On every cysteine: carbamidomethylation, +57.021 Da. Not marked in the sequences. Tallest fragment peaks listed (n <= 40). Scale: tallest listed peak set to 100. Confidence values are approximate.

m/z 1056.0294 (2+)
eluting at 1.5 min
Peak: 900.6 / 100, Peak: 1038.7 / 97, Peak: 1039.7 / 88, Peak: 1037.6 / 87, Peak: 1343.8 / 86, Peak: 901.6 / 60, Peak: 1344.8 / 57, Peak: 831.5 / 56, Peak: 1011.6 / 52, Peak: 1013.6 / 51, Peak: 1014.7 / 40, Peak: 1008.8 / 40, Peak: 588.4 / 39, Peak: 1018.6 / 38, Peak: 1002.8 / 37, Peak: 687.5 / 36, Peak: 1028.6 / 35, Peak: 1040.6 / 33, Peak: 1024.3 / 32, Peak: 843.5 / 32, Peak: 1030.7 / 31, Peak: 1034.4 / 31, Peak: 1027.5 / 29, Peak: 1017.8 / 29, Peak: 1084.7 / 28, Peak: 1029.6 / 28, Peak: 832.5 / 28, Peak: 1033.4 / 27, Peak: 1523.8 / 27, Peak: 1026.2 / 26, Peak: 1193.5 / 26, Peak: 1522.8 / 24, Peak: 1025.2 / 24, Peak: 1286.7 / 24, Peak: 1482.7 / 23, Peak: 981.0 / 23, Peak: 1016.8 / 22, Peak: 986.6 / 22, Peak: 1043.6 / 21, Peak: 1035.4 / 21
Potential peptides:
1. GPM(+31.99)SSLYGSDALGGVVNIITK	35%
Measured neutral mass: 2110.044 Da
Peak annotations:
| m/z | ion |
|---|---|
| 588.4 | y5 |
| 687.5 | y6 +V |
| 843.5 | y8 +GV |
| 900.6 | y9 +G |
| 1013.6 | y10 +L |
| 1084.7 | y11 +A |
| 1286.7 | y13 +SD |
| 1343.8 | y14 +G |
| 1027.5 | b10 |
| 1523.8 | b16 |
| 1193.5 | b12-H2O |
| 901.6 | y9 13C |
| 1014.7 | y10 13C |
| 1344.8 | y14 13C |

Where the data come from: Enzyme: trypsin. Data were collected on LTQ Orbitrap Velos. Fragment tolerance: 0.5 m/z.